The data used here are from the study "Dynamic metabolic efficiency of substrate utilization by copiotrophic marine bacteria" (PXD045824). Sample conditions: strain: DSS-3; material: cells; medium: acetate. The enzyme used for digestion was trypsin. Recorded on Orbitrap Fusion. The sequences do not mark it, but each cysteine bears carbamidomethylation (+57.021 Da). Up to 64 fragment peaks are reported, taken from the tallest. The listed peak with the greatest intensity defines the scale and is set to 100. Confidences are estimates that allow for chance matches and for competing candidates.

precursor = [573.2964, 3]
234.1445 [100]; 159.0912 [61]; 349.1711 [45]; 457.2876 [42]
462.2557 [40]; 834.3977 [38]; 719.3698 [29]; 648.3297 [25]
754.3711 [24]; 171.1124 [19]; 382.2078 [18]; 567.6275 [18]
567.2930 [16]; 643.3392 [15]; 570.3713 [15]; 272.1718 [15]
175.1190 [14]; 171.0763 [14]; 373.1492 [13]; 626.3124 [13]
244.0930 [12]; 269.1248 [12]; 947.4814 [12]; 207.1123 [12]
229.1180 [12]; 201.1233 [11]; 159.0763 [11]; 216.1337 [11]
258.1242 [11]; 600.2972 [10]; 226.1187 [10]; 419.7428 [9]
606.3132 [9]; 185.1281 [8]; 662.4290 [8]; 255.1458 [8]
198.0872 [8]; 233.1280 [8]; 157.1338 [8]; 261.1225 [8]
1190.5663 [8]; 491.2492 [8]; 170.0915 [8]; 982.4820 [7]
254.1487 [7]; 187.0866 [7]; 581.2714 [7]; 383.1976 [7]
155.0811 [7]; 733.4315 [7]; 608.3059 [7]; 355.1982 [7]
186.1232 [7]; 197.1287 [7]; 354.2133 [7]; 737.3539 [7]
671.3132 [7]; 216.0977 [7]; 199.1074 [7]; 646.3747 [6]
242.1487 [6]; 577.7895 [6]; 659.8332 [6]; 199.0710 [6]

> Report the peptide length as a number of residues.
Number of residues: 15.

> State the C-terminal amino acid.
Lysine (K)

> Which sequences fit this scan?
1. QSALKDQLDAWIDSK | 99%

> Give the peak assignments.
234.14 [y2 +SK], 349.17 [y3 +D], 462.26 [y4 +I], 648.33 [y5 +W], 719.37 [y6 +A], 834.40 [y7 +D], 947.48 [y8 +L], 1190.57 [y10 +DQ], 659.83 [y11++ +K], 216.10 [b2 +QS], 643.34 [b6], 216.13 [y2-H2O], 198.09 [b2-H2O], 199.07 [b2-NH3], 269.12 [b3-H2O], 382.21 [b4-H2O], 626.31 [b6-NH3], 754.37 [b7-NH3], 982.48 [b9-NH3], 491.25 [b9-H2O++], 567.29 [precursor-H2O+++], 157.13 [AL-CO internal], 159.08 [SA internal], 185.13 [AL internal], 201.12 [LD-CO internal], 229.12 [LD internal], 242.15 [QL internal], 244.09 [DQ internal], 258.12 [AW internal], 373.15 [DAW internal], 159.09 [imm. W], 567.63 [precursor-H2O+++ M+1]

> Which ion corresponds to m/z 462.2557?
The signal at m/z 462.2557 corresponds to y4, namely the last 4 residues (IDSK), charge 1+.

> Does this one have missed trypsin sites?
1, namely after K5.

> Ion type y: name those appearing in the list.
y2, y3, y4, y5, y6, y7, y8, y10 and y11.